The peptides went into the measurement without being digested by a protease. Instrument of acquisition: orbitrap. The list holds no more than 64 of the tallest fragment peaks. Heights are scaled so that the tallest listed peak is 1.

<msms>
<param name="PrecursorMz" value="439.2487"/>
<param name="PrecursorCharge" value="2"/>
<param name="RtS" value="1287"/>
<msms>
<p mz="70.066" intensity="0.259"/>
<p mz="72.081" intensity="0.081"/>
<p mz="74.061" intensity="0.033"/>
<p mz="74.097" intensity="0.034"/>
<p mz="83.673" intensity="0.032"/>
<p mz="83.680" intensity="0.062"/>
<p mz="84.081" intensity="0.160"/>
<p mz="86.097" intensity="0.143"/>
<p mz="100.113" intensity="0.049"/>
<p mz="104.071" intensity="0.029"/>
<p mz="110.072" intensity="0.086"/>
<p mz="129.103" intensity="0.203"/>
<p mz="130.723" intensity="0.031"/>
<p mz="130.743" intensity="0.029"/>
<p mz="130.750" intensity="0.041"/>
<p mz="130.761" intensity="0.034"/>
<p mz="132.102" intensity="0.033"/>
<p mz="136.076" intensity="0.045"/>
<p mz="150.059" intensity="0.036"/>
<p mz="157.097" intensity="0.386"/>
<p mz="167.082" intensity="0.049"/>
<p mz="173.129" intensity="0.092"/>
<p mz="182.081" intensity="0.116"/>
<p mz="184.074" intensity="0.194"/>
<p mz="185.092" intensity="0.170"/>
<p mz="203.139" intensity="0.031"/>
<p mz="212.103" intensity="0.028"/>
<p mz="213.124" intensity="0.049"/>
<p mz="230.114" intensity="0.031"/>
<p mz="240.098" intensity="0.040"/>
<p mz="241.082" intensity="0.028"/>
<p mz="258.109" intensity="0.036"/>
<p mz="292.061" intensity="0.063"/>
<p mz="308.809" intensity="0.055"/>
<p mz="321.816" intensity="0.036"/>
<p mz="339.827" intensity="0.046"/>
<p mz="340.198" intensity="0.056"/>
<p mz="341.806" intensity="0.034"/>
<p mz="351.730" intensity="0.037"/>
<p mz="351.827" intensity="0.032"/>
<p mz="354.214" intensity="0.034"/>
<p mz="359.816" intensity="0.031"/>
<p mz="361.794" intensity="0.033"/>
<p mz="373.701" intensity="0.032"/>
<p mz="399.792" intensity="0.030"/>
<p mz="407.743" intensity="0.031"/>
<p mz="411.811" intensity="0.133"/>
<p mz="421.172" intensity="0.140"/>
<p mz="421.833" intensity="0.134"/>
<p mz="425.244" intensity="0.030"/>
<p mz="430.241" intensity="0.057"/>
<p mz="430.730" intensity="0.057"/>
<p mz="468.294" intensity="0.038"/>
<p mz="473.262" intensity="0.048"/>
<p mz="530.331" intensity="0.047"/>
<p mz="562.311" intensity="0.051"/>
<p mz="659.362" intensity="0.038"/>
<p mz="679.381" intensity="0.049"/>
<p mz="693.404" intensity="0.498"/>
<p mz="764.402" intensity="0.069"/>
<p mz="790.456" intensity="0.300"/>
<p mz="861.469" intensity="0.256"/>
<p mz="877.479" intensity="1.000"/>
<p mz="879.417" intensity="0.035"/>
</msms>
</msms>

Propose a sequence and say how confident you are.
1) SPPQKHAL, high

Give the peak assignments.
132.102: y1, 203.139: y2, 340.198: y3, 468.294: y4, 693.404: y6, 790.456: y7, 185.092: b2, 373.701: b7++, 167.082: b2-H2O, 157.097: a2, 430.241: precursor-H2O++, 354.214: int PQK, 562.311: int PQKHA, 659.362: int PPQKHA, 70.066: Imm-P, 84.081: Imm-K-NH3, 86.097: Imm-L/I, 110.072: Imm-H

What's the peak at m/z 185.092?
m/z 185.092 is identified as b2, representing the first 2 residues (SP), charge 1+.

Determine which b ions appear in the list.
b2 and b7.

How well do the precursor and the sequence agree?
The theoretical value, m/z 439.2482, yields a relative error of +1.2 ppm.

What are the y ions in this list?
y1, y2, y3, y4, y6 and y7.